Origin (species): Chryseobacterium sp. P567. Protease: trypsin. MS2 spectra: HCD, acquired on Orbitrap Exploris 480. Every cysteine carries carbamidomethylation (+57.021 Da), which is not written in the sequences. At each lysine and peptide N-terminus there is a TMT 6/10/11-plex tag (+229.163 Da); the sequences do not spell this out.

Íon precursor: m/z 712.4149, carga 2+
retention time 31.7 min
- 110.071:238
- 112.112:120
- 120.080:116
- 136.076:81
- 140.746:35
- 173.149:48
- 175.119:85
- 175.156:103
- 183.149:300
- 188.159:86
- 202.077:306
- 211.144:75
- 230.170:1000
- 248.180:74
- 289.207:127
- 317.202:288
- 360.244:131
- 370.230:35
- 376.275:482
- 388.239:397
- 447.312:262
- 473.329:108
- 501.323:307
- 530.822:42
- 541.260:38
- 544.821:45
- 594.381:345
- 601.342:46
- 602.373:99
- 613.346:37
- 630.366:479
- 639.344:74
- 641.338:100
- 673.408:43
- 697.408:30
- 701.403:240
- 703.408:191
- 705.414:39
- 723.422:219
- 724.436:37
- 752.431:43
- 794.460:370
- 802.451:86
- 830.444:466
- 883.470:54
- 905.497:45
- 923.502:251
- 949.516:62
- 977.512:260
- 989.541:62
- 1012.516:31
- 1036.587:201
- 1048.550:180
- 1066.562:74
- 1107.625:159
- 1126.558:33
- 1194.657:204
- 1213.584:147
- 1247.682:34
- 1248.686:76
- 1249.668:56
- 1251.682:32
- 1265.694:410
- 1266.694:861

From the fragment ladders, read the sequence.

Taking the precursor at m/z 712.4149 with its charge of 2+, we get a neutral mass of 1422.815 Da.

The y ions, taken from the C-terminus, build up from water plus a proton (19.018):
y1 376.275: +357.257 = K(+229.16)
y2 447.312: +71.037 = A
y3 594.381: +147.069 = F
y4 723.422: +129.041 = E
y5 794.460: +71.038 = A
y6 923.502: +129.042 = E
y7 1036.587: +113.085 = L/I
y8 1107.625: +71.038 = A
What remains between the final y ion and the whole peptide (MH+)? 316.20 = S with the terminal +229.16

b ladder as read from the N-terminus, with a proton (1.007) as the base:
b1 317.202: +316.195 = S with the terminal +229.16
b2 388.239: +71.037 = A
b3 501.323: +113.084 = L/I
b4 630.366: +129.043 = E
b5 701.403: +71.037 = A
b6 830.444: +129.041 = E
b7 977.512: +147.068 = F
b8 1048.550: +71.038 = A
Interval from the last b ion to the full peptide (MH+ less H2O): 357.26 = K(+229.16)

The peptide SALEAEFAK is the match, with a theoretical mass of 1422.812 Da. The steps do not tell L from I, so the letters chosen there are not shown by the ladders.

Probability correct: 99%
Identified fragments: imm. F = 120.080 | whole tag = 230.170 | a1 = 289.207 | b1 = 317.202 | a2 = 360.244 | b2-H2O = 370.230 | y1 = 376.275 | b2 = 388.239 | y2 = 447.312 | a3 = 473.329 | b3 = 501.323 | y3 = 594.381 | a4 = 602.373 | b4 = 630.366 | a5 = 673.408 | b5 = 701.403 | parent-H2O^2 = 703.408 | y4-H2O = 705.414 | y4 = 723.422 | y5 = 794.460 | a6 = 802.451 | b6 = 830.444 | y6-H2O = 905.497 | y6 = 923.502 | a7 = 949.516 | b7 = 977.512 | y7 = 1036.587 | b8 = 1048.550 | y8 = 1107.625